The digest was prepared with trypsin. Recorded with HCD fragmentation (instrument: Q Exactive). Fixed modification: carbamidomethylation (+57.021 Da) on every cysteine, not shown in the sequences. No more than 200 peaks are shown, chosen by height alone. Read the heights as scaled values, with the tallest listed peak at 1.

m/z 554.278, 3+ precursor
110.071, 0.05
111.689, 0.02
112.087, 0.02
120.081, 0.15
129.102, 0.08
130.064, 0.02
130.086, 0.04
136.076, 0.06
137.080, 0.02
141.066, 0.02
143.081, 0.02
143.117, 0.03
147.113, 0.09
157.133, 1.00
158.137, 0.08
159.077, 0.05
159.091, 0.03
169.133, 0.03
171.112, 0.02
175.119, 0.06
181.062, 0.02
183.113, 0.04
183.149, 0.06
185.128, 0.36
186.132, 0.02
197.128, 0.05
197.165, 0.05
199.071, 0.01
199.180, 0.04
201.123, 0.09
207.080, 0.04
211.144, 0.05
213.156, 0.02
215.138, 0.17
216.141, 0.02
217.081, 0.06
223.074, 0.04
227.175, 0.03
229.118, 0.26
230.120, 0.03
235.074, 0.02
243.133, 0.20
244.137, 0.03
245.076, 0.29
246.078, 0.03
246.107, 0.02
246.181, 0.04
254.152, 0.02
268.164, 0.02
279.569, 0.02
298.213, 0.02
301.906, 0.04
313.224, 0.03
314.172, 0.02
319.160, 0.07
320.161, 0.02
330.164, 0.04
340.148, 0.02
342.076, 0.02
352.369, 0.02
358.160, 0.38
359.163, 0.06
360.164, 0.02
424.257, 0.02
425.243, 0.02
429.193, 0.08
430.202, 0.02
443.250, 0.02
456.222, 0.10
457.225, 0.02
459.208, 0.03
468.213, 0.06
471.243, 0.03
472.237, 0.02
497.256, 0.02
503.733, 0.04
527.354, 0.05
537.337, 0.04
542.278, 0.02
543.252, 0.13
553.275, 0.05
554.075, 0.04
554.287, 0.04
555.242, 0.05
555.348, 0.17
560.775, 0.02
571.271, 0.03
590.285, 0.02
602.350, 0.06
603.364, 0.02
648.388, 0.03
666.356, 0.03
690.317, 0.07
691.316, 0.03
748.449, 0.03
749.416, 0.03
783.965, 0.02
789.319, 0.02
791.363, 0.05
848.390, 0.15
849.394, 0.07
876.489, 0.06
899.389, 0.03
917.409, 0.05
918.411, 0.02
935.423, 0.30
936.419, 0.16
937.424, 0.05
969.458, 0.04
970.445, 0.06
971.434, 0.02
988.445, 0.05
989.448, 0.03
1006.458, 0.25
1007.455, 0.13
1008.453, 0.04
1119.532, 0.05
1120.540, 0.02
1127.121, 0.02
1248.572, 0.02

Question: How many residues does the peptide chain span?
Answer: The peptide is 16 residues long.

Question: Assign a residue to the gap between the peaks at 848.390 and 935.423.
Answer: The peaks are 87.033 apart, matching serine (S) with residue mass 87.032.

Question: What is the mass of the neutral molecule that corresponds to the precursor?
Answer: Result 1659.812 Da; calc: (m/z − 1.00728) × 3.

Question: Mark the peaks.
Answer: y1 = 147.11, y3 = 319.16, y4 = 456.22, y5 = 543.25, y6 = 690.32, y7 = 791.36, y8 = 848.39, y9 = 935.42, y9^2+ = 468.21, y10 = 1006.46, y10^2+ = 503.73, y11 = 1119.53, y12 = 1248.57, b2 = 185.13, b3 = 298.21, b5 = 542.28, y1-H2O = 129.10, y1-NH3 = 130.09, y9-H2O = 917.41, y9-H2O^2+ = 459.21, y10-H2O = 988.45, a2 = 157.13, int AS-H2O = 141.07, int AS = 159.08, int IL-CO = 199.18, int LD-CO = 201.12, int EL-CO = 215.14, int DE-CO = 217.08, int IL = 227.18, int LD = 229.12, int EL = 243.13, int DE = 245.08, int SGT = 246.11, int ELA = 314.17, int LDE-H2O = 340.15, int LDE = 358.16, int ILDE = 471.24, imm H = 110.07, imm F = 120.08, a2 isotope = 158.14, b2 isotope = 186.13, int EL-CO isotope = 216.14, int LD isotope = 230.12, int EL isotope = 244.14, int DE isotope = 246.08, y3 isotope = 320.16, int LDE isotope = 359.16, int LDE 2nd isotope = 360.16, y4 isotope = 457.23, y6 isotope = 691.32, y8 isotope = 849.39, y9-H2O isotope = 918.41, y9 isotope = 936.42, y9 2nd isotope = 937.42, y10-H2O isotope = 989.45, y10 isotope = 1007.46, y10 2nd isotope = 1008.45, y11 isotope = 1120.54

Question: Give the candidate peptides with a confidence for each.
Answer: AILDELASGTFSHGDK
P(correct): 99%

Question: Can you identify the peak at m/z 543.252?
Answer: The peak at m/z 543.252 belongs to y5, i.e. the last 5 residues (SHGDK), charge 1+.